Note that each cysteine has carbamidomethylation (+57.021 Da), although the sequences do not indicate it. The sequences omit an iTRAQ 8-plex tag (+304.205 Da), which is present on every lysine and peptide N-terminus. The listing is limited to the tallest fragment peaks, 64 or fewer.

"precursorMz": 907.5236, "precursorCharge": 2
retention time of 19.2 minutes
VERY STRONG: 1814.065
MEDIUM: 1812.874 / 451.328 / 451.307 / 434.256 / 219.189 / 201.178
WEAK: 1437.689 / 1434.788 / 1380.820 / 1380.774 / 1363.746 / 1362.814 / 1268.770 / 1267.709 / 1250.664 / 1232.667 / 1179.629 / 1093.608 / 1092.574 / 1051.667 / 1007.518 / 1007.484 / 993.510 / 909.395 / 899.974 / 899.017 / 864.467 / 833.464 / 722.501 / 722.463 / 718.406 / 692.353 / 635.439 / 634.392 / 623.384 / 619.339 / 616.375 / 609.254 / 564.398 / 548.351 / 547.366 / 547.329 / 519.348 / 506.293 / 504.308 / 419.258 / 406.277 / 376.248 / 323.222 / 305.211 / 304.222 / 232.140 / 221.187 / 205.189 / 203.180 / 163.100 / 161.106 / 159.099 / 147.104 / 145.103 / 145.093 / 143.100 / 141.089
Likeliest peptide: EISETEVSALK (confidence 0.99)
Modified residues: only the fixed ones
Elemental formula: C65[13C]14H136N18[15N]2O27
Calculated mass: 1813.0294 Da
Error: +1.8 ppm
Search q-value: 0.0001
Observed mass: 1813.033 Da
Order not shown by the fragments: S3-T5
Assignments: b1 = 434.256, b6 = 993.510, y2 = 564.398, b10 = 1363.746, cleaved tag = 305.211, y9 = 1267.709, b2 = 547.329, y4 = 722.463, b9 = 1250.664, a2 = 519.348, y2-NH3 = 547.366, b7 = 1092.574, b5 = 864.467, y3 = 635.439, p-NH3 2+ = 899.017, y10 = 1380.774

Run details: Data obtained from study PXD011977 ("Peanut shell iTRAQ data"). The sample derives from Arachis hypogaea. Experimental condition: run type: fraction series; material: shell; extract: high-pH reversed-phase peptide fraction; itraq channels: mixed treatment conditions. The protease used was trypsin. The data come from TripleTOF 5600.